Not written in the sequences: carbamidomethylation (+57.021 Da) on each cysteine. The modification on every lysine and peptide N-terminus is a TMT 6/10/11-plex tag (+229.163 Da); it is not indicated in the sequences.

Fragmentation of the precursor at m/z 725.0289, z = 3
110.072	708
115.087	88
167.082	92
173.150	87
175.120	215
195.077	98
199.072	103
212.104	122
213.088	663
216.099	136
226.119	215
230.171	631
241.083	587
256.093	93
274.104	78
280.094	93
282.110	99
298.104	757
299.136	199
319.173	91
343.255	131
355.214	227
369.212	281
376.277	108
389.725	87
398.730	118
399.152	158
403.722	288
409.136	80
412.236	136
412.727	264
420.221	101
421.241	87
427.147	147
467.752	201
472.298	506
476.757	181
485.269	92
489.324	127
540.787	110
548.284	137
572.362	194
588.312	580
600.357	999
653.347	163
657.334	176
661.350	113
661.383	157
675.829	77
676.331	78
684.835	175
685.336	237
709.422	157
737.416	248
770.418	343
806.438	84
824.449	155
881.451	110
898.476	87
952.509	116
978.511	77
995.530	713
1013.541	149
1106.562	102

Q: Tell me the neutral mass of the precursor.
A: It is 2172.065 Da, since (m/z − 1.00728) × 3 gives that value.

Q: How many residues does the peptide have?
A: Its length is 17 residues.

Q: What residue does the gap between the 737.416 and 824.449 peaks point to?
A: A gap of 87.033 fits serine (S), residue mass 87.032.

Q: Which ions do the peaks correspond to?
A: 175.120 y1 +R; 319.173 y3 +SG; 420.221 y4 +T; 588.312 y6 +PA; 343.255 b1 +L; 472.298 b2 +E; 600.357 b3 +Q; 737.416 b4 +H; 369.212 b4(2+); 824.449 b5 +S; 412.727 b5(2+); 952.509 b6 +Q; 476.757 b6(2+); 540.787 b7(2+) +Q; 653.347 b9(2+) +PQ; 657.334 y7-98; 770.418 y8-98; 898.476 y9-98; 995.530 y10-98; 806.438 b5-18; 403.722 b5-18(2+); 467.752 b6-18(2+); 572.362 a3; 709.422 a4; 216.099 internal SQ; 226.119 internal QP; 110.072 imm. H; 230.171 cleaved tag

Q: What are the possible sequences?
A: LEQHSQQPQLS[Phospho]PATSGR
Estimated probability: 99%